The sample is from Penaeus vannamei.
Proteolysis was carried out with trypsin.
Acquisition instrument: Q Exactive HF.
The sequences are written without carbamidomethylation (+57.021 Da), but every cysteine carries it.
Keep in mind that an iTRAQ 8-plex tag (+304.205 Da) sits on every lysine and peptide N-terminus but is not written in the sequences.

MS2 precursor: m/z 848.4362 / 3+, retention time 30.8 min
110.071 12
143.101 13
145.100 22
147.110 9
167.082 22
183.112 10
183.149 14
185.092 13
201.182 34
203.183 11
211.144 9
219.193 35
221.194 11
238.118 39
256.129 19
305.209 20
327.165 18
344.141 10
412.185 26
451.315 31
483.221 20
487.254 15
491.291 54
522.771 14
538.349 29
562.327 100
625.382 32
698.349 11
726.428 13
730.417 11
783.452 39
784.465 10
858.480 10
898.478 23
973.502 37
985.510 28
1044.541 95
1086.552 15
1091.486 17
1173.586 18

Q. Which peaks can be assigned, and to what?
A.
internal-PS-18 167.08
internal-PS 185.09
internal-APS-18 238.12
internal-APS 256.13
tag ion 305.21
internal-APSA 327.17
internal-PAQD 412.19
y1 451.32
internal-PAQDA 483.22
b1 491.29
y2 538.35
b2 562.33
y3 625.38
y4 726.43
b4 730.42
y5 783.45
b5 858.48
y6 898.48
b6 973.50
y7 985.51
b7 1044.54
y8 1086.55
y9 1173.59

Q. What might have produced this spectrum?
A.
1. WAPAQDAPSAASTSDGTSSK	99%

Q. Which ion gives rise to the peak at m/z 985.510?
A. That's y7 at m/z 985.510, in other words the last 7 residues (SDGTSSK), charge 1+.

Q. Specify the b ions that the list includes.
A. b1, b2, b4, b5, b6 and b7.

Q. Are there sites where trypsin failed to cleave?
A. None were missed.